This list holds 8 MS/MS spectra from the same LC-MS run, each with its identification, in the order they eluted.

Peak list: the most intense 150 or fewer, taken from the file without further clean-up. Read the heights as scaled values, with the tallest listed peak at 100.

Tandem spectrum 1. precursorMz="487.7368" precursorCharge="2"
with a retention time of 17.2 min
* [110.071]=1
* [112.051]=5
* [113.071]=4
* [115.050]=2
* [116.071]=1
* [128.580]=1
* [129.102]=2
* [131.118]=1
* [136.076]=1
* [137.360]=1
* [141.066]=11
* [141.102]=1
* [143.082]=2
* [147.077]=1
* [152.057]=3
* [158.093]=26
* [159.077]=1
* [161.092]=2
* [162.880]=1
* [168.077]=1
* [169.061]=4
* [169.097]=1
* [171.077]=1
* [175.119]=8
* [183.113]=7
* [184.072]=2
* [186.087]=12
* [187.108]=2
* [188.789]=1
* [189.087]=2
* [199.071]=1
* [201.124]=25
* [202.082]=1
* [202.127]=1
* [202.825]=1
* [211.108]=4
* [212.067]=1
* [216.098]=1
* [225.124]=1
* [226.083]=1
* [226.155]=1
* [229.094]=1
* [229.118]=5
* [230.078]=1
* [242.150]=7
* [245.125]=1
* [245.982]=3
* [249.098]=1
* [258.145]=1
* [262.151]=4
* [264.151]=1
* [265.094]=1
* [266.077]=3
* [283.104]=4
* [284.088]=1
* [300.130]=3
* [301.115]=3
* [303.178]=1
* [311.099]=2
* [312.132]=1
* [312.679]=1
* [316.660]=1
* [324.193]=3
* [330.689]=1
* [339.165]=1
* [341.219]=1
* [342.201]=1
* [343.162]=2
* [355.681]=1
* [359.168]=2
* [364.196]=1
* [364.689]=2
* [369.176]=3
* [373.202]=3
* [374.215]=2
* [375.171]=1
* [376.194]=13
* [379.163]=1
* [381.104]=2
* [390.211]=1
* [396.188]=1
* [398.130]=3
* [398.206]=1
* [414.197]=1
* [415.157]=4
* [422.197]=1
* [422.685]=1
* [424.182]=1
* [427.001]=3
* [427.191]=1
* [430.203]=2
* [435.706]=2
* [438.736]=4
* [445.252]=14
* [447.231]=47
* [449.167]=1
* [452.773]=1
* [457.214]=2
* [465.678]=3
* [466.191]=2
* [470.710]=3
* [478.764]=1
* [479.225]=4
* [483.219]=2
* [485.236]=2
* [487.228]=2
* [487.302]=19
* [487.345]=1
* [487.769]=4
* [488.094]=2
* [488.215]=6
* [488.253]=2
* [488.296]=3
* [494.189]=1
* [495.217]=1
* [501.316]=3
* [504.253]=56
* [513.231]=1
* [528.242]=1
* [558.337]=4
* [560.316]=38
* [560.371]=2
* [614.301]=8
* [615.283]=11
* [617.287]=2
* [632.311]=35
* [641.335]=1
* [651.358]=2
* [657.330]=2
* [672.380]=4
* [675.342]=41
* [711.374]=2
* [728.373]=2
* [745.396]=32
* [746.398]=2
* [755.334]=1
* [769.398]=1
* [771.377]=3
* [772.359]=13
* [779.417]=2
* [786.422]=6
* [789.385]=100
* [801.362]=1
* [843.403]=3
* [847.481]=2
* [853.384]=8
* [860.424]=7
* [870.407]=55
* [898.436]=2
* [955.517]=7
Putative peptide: NANDLANSR (near certain, 99%)
Elemental formula: C37H63N15O16; Calculated monoisotopic mass: 973.4577 Da; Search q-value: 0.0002
Peak labels: 158.093 (a(2)); 168.077 (b(2)-H2O); 169.061 (b(2)-NH3); 175.119 (y(1)); 184.072 (internal-NS-H2O); 186.087 (b(2)); 202.082 (internal-NS); 230.078 (internal-ND); 245.125 (y(2)-NH3); 262.151 (y(2)); 283.104 (b(3)-NH3); 300.130 (b(3)); 301.115 (internal-AND); 343.162 (internal-NDL); 359.168 (y(3)-NH3); 376.194 (y(3)); 398.130 (b(4)-NH3); 414.197 (internal-ANDL); 415.157 (b(4)); 422.197 (y(8)-NH3²⁺); 430.203 (y(4)-NH3); 447.231 (y(4)); 479.225 (precursor-NH3²⁺); 528.242 (b(5)); 560.316 (y(5)); 657.330 (y(6)-H2O); 675.342 (y(6)); 771.377 (y(7)-H2O); 772.359 (y(7)-NH3); 789.385 (y(7)); 843.403 (y(8)-NH3); 860.424 (y(8))
Likely co-fragmented peptide: EVLQGGSQR/2 at m/z 487.26, with 229.118 (b(2)); 303.178 (y(2)); 342.201 (b(3)); 390.211 (y(3)); 504.253 (y(5)); 632.311 (y(6)); 745.396 (y(7))

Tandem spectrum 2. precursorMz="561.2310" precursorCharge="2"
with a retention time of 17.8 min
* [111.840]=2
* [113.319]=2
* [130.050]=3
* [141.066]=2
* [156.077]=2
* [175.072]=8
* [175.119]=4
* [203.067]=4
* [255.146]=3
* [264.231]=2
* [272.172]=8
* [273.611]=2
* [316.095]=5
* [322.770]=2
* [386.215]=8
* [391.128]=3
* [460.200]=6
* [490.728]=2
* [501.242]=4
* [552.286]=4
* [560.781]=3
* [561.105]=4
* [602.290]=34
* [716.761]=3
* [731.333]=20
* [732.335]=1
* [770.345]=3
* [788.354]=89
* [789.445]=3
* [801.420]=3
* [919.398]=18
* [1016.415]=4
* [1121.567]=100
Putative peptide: DSMGETDNPR (near certain, 99%)
Elemental formula: C42H68N14O20S; Calculated monoisotopic mass: 1120.4455 Da; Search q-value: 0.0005
Peak labels: 175.072 (a(2)); 175.119 (y(1)); 203.067 (b(2)); 255.146 (y(2)-NH3); 272.172 (y(2)); 316.095 (b(3)-H2O); 386.215 (y(3)); 391.128 (b(4)); 460.200 (y(8)²⁺); 501.242 (y(4)); 602.290 (y(5)); 731.333 (y(6)); 732.335 (y(6) isotope); 770.345 (y(7)-H2O); 788.354 (y(7)); 919.398 (y(8))

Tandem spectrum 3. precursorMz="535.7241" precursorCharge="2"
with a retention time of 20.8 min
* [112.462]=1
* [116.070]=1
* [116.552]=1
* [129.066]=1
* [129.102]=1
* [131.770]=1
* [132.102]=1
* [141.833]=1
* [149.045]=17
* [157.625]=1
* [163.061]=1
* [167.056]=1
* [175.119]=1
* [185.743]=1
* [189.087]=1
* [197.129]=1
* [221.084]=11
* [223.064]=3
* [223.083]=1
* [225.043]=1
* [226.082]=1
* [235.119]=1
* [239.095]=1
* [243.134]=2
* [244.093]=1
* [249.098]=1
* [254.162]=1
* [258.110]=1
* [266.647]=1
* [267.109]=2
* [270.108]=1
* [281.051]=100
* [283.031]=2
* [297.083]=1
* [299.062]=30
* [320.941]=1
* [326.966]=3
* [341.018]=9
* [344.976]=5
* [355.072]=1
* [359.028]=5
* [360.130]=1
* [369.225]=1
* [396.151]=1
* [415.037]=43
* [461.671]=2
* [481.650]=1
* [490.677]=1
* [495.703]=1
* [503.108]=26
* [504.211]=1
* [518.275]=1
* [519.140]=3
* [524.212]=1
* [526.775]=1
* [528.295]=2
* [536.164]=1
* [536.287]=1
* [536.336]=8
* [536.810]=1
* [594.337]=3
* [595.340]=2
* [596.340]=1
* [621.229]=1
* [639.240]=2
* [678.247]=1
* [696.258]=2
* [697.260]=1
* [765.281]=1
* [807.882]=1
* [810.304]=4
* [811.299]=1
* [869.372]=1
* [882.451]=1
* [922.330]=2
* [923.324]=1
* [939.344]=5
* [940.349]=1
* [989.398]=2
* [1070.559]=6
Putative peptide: EHEQDGNEL (very likely, 90%)
Elemental formula: C42H63N13O20; Calculated monoisotopic mass: 1069.4312 Da; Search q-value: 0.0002
Peak labels: 132.102 (y(1)); 243.134 (y(2)-H2O); 249.098 (b(2)-H2O); 267.109 (b(2)); 396.151 (b(3)); 524.212 (b(4)); 621.229 (b(5)-H2O); 639.240 (b(5)); 678.247 (b(6)-H2O); 696.258 (b(6)); 697.260 (b(6) isotope); 810.304 (b(7)); 922.330 (b(8)-NH3); 939.344 (b(8)); 940.349 (b(8) isotope)

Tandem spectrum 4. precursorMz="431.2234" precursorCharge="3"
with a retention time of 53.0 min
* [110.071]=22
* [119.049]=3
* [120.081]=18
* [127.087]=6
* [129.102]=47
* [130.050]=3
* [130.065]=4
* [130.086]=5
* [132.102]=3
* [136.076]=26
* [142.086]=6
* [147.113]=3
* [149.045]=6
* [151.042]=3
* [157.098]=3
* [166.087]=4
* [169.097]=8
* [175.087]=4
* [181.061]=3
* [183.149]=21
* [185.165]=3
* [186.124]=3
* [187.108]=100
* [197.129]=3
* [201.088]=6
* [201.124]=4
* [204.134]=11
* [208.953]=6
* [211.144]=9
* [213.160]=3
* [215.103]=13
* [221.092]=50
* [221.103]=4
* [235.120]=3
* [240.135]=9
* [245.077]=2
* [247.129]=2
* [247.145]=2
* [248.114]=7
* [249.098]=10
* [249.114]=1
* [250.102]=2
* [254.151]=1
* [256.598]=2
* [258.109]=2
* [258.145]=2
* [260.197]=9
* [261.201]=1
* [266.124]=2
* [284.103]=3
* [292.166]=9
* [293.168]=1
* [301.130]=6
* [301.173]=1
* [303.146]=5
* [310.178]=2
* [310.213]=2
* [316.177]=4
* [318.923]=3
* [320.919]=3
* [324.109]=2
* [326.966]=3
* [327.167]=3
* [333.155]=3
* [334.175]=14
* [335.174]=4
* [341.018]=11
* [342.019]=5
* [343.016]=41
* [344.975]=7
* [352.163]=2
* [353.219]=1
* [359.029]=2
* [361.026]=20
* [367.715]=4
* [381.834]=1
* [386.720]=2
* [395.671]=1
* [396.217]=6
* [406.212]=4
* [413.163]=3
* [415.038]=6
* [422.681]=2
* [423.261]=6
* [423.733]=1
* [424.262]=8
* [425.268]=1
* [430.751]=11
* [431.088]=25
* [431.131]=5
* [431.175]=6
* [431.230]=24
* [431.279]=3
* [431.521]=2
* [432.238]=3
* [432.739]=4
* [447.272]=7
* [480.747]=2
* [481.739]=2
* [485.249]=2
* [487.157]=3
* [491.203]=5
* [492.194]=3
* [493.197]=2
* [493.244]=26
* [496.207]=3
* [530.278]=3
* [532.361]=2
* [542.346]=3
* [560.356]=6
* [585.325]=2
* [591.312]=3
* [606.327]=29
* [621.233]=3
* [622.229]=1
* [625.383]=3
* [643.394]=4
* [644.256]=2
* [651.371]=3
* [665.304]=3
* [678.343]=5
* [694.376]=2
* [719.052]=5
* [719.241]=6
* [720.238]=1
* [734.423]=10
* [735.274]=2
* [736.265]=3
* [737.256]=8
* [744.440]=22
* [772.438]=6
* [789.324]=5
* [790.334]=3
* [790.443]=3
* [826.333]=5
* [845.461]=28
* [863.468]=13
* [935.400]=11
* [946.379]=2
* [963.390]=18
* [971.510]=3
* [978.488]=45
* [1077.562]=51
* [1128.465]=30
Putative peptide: DVVDEKISAMGK (near certain, 99%)
Elemental formula: C54H94N14O20S; Calculated monoisotopic mass: 1290.6490 Da; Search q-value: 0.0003
Peak labels: 129.102 (y(1)-H2O); 130.086 (y(1)-NH3); 147.113 (y(1)); 186.124 (y(2)-H2O); 187.108 (a(2)); 204.134 (y(2)); 215.103 (b(2)); 335.174 (y(3)); 367.715 (y(7)²⁺); 406.212 (y(4)); 480.747 (y(9)-H2O²⁺); 493.244 (y(5)); 530.278 (y(10)-H2O²⁺); 606.327 (y(6)); 734.423 (y(7)); 845.461 (y(8)-H2O); 863.468 (y(8)); 978.488 (y(9)); 1077.562 (y(10))

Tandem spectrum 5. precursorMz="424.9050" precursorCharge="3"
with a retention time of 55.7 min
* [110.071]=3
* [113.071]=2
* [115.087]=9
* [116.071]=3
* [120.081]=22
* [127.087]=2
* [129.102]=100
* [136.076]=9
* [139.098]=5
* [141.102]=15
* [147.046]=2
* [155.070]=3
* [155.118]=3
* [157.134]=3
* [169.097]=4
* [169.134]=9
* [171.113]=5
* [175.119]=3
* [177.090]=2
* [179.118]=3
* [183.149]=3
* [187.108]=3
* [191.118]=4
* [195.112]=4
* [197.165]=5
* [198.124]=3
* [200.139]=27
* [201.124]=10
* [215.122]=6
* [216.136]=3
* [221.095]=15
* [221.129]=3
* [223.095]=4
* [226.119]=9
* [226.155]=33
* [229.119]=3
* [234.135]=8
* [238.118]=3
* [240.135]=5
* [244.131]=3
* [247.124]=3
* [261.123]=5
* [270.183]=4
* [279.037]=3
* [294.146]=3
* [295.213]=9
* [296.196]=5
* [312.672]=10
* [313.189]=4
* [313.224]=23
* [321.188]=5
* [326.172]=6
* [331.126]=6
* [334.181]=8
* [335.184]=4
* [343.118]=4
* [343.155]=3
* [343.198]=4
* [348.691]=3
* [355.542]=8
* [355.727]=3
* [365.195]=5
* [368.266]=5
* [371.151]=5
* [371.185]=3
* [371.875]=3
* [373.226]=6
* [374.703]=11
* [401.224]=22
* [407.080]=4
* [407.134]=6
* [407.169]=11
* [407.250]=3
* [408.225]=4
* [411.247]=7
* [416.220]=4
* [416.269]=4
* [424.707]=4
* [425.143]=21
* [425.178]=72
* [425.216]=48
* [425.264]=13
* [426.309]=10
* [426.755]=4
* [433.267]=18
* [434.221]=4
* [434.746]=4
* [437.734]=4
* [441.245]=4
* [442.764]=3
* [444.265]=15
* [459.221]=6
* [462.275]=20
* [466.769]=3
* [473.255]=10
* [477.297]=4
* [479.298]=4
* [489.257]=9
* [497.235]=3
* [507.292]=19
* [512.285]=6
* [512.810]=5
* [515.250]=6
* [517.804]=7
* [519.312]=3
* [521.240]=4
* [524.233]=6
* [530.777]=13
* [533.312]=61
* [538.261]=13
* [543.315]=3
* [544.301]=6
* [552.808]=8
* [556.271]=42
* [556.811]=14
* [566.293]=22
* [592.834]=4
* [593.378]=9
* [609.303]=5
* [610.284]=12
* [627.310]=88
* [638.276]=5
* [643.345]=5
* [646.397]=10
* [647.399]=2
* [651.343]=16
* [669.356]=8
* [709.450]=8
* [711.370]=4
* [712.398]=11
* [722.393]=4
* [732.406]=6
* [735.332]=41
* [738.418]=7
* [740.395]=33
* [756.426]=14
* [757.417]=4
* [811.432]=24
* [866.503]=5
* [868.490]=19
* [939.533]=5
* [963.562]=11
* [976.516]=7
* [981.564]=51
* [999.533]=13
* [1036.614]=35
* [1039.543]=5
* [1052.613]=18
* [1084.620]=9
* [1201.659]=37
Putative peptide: APKSQDLAKIMA (near certain, 99%)
Elemental formula: C55H97N15O17S; Calculated monoisotopic mass: 1271.6908 Da; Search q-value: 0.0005
Peak labels: 141.102 (a(2)); 169.097 (b(2)); 221.095 (y(2)); 313.189 (internal-PKS); 313.224 (internal-LAK); 331.126 (internal-SQD); 334.181 (y(3)); 335.184 (y(3) isotope); 373.226 (internal-KIM); 401.224 (y(11)³⁺); 426.309 (internal-LAKI); 441.245 (internal-PKSQ); 444.265 (y(4)-H2O); 459.221 (internal-KSQD); 462.275 (y(4)); 512.285 (b(5)); 517.804 (b(10)-H2O²⁺); 533.312 (y(5)); 552.808 (y(10)²⁺); 556.271 (internal-PKSQD); 609.303 (b(6)-H2O); 610.284 (b(6)-NH3); 627.310 (b(6)); 646.397 (y(6)); 647.399 (y(6) isotope); 669.356 (internal-PKSQDL); 712.398 (a(7)); 740.395 (b(7)); 811.432 (b(8)); 939.533 (b(9)); 976.516 (y(9)); 1052.613 (b(10)); 1201.659 (y(11))

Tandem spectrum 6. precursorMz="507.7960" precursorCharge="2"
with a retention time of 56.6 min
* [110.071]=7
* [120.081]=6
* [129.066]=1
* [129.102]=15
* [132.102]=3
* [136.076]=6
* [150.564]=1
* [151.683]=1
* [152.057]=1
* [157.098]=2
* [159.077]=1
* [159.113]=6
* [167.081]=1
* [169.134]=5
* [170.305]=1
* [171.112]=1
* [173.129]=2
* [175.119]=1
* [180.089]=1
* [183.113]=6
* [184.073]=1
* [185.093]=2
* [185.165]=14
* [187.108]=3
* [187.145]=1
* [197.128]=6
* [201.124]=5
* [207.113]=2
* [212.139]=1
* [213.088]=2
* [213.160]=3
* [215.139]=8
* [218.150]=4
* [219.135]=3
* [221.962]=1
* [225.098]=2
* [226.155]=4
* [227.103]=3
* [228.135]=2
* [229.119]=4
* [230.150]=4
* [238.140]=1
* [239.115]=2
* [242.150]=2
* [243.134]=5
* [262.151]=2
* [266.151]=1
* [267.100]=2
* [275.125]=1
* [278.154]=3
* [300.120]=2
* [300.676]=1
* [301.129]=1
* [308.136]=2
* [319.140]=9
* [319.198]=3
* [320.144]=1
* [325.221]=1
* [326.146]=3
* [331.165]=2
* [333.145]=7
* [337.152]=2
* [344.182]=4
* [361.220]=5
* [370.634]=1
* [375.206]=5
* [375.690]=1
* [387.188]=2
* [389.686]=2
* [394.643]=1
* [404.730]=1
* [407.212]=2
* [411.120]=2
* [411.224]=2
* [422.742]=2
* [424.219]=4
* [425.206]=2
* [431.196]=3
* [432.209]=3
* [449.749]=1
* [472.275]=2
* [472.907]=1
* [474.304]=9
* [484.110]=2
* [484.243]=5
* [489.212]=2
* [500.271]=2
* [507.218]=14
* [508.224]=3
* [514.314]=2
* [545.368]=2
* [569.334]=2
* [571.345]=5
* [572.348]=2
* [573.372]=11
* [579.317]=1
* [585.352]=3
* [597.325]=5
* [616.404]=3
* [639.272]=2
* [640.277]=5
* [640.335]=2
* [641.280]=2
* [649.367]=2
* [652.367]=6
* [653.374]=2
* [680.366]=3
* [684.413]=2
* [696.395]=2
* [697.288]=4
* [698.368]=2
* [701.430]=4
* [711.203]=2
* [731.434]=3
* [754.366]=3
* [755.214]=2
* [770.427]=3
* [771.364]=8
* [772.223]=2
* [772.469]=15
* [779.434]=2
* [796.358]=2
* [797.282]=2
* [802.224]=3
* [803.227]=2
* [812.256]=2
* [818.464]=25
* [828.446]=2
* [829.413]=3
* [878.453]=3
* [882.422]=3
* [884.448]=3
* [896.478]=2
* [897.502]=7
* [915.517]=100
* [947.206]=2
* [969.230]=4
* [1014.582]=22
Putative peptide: VPSDALLTKA (near certain, 99%)
Elemental formula: C45H79N11O15; Calculated monoisotopic mass: 1013.5757 Da; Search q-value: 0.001
Peak labels: 169.134 (a(2)); 197.128 (b(2)); 201.124 (y(2)-NH3); 218.150 (y(2)); 266.151 (b(3)-H2O); 300.120 (internal-PSD); 319.198 (y(3)); 387.188 (internal-SDAL); 449.749 (y(9)-NH3²⁺); 484.243 (internal-PSDAL); 545.368 (y(5)); 597.325 (internal-PSDALL); 616.404 (y(6)); 696.395 (b(7)); 731.434 (y(7)); 779.434 (b(8)-H2O); 818.464 (y(8)); 897.502 (y(9)-H2O); 915.517 (y(9)); 1014.582 (precursor)

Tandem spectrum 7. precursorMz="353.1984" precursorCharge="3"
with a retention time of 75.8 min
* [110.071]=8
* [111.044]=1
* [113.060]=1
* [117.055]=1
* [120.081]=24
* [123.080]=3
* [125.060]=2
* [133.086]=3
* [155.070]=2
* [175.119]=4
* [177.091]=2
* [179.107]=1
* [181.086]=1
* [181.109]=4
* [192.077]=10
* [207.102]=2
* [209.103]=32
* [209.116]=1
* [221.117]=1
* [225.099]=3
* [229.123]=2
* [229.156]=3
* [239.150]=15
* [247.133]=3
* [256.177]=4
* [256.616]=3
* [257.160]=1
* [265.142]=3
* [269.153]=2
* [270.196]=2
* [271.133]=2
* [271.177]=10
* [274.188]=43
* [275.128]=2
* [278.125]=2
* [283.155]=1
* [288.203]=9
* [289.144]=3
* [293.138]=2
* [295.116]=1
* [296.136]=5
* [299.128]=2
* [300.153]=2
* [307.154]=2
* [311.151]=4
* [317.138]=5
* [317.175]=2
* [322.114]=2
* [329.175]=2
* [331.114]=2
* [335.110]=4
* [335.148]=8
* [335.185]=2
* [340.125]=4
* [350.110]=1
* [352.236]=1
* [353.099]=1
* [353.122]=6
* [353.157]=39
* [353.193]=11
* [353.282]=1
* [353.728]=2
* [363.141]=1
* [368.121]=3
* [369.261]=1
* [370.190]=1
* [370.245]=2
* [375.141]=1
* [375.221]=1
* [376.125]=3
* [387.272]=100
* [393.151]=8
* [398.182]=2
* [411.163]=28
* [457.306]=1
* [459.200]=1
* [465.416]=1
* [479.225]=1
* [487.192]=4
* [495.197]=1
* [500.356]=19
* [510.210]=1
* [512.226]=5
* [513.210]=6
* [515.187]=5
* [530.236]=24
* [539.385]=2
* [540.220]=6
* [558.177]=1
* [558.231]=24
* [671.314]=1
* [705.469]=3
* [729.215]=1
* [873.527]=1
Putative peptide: AHSDFIVRL (near certain, 99%)
Elemental formula: C48H76N14O13; Calculated monoisotopic mass: 1056.5716 Da; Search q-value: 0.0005
Peak labels: 110.071 (imm(H)); 120.081 (imm(F)); 181.109 (a(2)); 209.103 (b(2)); 225.099 (internal-HS); 256.177 (internal-VR); 271.177 (y(2)-NH3); 278.125 (b(3)-H2O); 288.203 (y(2)); 296.136 (b(3)); 322.114 (internal-HSD-H2O); 340.125 (internal-HSD); 369.261 (y(3)-H2O); 370.245 (y(3)-NH3); 387.272 (y(3)); 393.151 (b(4)-H2O); 411.163 (b(4)); 487.192 (internal-HSDF); 500.356 (y(4)); 530.236 (a(5)); 540.220 (b(5)-H2O); 558.231 (b(5)); 671.314 (b(6))

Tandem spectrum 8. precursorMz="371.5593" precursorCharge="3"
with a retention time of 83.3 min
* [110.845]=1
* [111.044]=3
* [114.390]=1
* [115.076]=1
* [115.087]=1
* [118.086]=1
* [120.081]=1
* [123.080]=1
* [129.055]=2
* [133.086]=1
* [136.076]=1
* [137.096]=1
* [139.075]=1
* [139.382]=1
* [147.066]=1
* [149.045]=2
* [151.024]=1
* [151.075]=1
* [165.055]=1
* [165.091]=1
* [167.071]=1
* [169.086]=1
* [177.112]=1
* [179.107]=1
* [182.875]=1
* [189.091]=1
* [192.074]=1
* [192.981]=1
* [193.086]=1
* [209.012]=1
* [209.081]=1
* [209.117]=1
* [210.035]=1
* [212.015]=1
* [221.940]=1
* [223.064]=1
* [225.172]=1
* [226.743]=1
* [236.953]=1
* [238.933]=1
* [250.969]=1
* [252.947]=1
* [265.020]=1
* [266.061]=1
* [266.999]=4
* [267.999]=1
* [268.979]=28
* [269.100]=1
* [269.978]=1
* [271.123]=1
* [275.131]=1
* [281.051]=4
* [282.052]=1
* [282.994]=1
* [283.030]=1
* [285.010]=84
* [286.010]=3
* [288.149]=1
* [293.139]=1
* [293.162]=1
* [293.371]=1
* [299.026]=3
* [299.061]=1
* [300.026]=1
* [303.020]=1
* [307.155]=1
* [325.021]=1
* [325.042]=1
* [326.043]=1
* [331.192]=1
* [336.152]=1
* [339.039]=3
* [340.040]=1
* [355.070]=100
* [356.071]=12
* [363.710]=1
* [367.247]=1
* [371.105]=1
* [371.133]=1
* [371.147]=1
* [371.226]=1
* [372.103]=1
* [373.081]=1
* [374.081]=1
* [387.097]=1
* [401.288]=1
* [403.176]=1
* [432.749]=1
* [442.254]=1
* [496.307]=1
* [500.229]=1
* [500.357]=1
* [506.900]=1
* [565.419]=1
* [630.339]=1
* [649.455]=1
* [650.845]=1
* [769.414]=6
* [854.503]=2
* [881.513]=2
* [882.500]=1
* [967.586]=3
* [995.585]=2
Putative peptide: MRDPIRILV (very likely, 90%)
Elemental formula: C49H89N15O12S; Calculated monoisotopic mass: 1111.6536 Da; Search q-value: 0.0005
Peak labels: 118.086 (y(1)); 193.086 (b(3)-H2O²⁺); 271.123 (b(2)-NH3); 288.149 (b(2)); 307.155 (b(5)²⁺); 403.176 (b(3)); 432.749 (b(7)-H2O²⁺); 500.229 (b(4)); 500.357 (y(4)); 769.414 (b(6)); 854.503 (a(7)); 882.500 (b(7)); 967.586 (a(8)); 995.585 (b(8))

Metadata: organism=Homo sapiens. The sample: material: primary tumor tissue (colon); clinical group: colorectal adenocarcinoma; extract: HLA class I peptides (W6/32 immunoprecipitation). Enzyme field: none; sample not digested. What were the spectra measured on? Orbitrap Ascend.